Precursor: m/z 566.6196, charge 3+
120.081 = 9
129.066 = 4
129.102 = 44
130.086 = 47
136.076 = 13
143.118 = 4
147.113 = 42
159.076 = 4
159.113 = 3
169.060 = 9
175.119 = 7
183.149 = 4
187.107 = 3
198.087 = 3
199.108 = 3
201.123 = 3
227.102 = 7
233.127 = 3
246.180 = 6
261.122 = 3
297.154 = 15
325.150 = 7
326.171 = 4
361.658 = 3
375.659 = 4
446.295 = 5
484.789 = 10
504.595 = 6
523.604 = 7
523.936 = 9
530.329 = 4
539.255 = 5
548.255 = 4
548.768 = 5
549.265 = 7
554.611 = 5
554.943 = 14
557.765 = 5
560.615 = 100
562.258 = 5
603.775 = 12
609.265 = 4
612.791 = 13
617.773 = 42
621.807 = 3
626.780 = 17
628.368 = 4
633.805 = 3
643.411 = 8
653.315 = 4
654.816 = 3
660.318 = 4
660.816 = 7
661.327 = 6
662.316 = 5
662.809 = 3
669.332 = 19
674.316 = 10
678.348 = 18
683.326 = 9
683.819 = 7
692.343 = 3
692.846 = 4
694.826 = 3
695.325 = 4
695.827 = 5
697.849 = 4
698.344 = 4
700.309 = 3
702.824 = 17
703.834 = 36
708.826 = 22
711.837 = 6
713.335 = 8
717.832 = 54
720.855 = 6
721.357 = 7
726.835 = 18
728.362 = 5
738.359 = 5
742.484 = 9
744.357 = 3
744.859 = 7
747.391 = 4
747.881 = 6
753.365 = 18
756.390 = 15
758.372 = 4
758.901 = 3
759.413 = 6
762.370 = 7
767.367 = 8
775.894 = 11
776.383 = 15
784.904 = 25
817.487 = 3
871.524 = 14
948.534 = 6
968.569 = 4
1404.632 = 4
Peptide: EGGVLQQPLYELSVK and a calcium ion in place of two protons (+37.947 Da), position not fixed by the fragments
Estimated confidence: good
Source protein: Large ribosomal subunit protein bL25 (rplY, A0ABM5M3G2)
Location: 116-130
Labelled peaks: {"y1-H2O": 129.102, "y1-NH3": 130.086, "imm. Y": 136.076, "y1": 147.113, "a2": 159.076, "b2-H2O": 169.060, "y2": 246.180, "b4-H2O": 325.150, "y4": 446.295, "y13^3+": 504.595, "y14^3+": 523.604, "y14^3+ 13C": 523.936, "y9-H2O^2+": 548.768, "y9-NH3^2+": 549.265, "prec-H2O^3+": 560.615, "y10-H2O^2+": 612.791, "y10^2+": 621.807, "y11^2+": 678.348, "y13-H2O^2+": 747.391, "y13-NH3^2+": 747.881, "y13^2+": 756.390, "y14-H2O^2+": 775.894, "y14-NH3^2+": 776.383, "y14^2+": 784.904}

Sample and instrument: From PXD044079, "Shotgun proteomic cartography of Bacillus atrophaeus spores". The sample is from Bacillus atrophaeus ATCC 9372. Sample details: strain: ATCC 9372; material: spores; extract: SDS-PAGE single band, trypsin digest. The digest was prepared with trypsin. Spectra were acquired on Q Exactive HF.